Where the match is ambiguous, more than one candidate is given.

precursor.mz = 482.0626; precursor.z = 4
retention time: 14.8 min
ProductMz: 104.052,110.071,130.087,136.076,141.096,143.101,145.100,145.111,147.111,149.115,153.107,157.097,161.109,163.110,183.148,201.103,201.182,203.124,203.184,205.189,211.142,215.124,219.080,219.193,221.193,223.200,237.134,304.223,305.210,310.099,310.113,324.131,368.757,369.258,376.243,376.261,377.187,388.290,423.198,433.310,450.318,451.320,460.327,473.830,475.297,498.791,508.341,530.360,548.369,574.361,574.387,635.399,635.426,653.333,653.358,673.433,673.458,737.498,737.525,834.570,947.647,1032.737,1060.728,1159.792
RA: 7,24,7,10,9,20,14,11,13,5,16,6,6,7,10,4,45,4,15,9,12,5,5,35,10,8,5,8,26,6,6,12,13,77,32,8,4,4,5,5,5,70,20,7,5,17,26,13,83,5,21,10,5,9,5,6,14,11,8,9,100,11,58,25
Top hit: [iTRAQ8plex]-K[iTRAQ8plex]PLIVMSPK[iTRAQ8plex]
Reliability: 0.99
Not ruled out: nothing close
PTMs: an iTRAQ 8-plex tag on the N-terminus, an iTRAQ 8-plex tag on K1 and an iTRAQ 8-plex tag on K9; Formula: C68[13C]21H157N20[15N]3O20S; Monoisotopic mass: 1924.2312 Da; Error: -5.1 ppm; Share of listed intensity explained: 48%; Bonds covered: 8 of 8; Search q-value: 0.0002; Neutral mass: 1924.221 Da
Interpreted peaks:
y1+ 451.320
y2+ 548.369
y3+ 635.399
b1++ 369.258
b2+ 834.570
b3+ 947.647
b4+ 1060.728
b5+ 1159.792
y2-H2O+ 530.360
a4+ 1032.737
internal-PL-CO 183.148
internal-PL 211.142
internal-MS 219.080
imm(M) 104.052
whole tag 305.210

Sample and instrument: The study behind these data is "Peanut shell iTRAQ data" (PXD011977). Source organism: Arachis hypogaea. For digestion, trypsin was used. Acquired on TripleTOF 5600.